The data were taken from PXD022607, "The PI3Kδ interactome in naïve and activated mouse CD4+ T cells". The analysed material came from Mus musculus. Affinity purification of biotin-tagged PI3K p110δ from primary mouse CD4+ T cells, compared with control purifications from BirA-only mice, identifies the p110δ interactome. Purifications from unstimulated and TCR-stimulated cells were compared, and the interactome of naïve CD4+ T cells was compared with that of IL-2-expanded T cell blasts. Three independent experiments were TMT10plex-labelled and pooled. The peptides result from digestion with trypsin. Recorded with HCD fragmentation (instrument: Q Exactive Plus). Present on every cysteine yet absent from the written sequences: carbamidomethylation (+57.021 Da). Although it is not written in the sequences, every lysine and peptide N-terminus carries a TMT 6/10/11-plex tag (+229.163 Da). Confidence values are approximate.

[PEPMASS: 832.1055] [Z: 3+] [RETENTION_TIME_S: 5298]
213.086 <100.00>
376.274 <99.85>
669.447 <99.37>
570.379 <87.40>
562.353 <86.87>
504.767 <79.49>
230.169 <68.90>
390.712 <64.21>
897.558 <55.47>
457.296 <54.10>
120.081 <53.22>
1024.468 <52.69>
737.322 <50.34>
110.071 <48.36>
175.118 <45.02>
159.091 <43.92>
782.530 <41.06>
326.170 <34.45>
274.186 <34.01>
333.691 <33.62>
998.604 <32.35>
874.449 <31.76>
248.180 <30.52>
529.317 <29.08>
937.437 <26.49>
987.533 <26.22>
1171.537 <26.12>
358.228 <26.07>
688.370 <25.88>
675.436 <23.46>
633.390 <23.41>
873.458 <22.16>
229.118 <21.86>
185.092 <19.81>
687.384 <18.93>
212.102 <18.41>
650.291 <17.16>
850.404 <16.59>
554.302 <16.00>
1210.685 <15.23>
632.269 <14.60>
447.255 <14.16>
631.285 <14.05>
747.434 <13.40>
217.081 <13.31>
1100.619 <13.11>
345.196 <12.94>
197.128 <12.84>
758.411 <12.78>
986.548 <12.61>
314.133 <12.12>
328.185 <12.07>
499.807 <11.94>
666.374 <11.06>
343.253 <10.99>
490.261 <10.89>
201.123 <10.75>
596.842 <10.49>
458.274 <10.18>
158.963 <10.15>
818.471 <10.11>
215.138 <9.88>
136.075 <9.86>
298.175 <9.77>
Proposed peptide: QVIVIDTPDLFSSLSCSEVR (almost certain)
Elemental formula: C106[13C]4H181N26[15N]O36S; Error: -1.6 ppm; Backbone bonds with an ion: 17 of 19; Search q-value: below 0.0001; From protein: GTPase IMAP family member 8 (Gimap8, Q75N62); Species: Mus musculus; Observed mass: 2493.295 Da; Residues whose order the peaks leave open: P8-D9, S17-E18
Explained peaks: immonium F 120.08, y1 175.12, whole tag 230.17, y2 274.19, internal DTP 314.13, internal PDL 326.17, internal VID 328.19, b1 358.23, b2 457.30, y4 490.26, b3 570.38, y5 650.29, b4 669.45, y6 737.32, b5 782.53, y7 850.40, b6 897.56, y8 937.44, b7 998.60, y9 1024.47, y10 1171.54, b9 1210.69